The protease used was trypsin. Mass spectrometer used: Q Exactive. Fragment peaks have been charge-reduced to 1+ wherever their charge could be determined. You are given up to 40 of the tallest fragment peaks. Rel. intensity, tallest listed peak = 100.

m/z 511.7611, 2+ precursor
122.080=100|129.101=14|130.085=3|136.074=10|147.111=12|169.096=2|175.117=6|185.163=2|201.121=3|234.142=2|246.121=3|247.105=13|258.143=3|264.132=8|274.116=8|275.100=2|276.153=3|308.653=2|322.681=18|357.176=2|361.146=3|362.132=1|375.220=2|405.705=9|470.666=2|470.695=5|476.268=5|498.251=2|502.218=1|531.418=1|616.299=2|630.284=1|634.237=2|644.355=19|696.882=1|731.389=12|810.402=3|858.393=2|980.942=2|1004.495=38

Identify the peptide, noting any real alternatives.
QYSPATVEK [confident]

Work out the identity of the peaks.
129.101 -> y1-H2O, 130.085 -> y1-NH3, 136.074 -> immonium Y, 147.111 -> y1, 258.143 -> y2-H2O, 264.132 -> a2, 274.116 -> b2-H2O, 275.100 -> b2-NH3, 276.153 -> y2, 322.681 -> y6(2+), 357.176 -> SPAT internal, 361.146 -> b3-H2O, 362.132 -> b3-NH3, 375.220 -> y3, 476.268 -> y4, 498.251 -> PATVE internal, 630.284 -> b6-H2O, 644.355 -> y6, 731.389 -> y7, 858.393 -> b8-H2O

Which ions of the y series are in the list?
y1, y2, y3, y4, y6 and y7.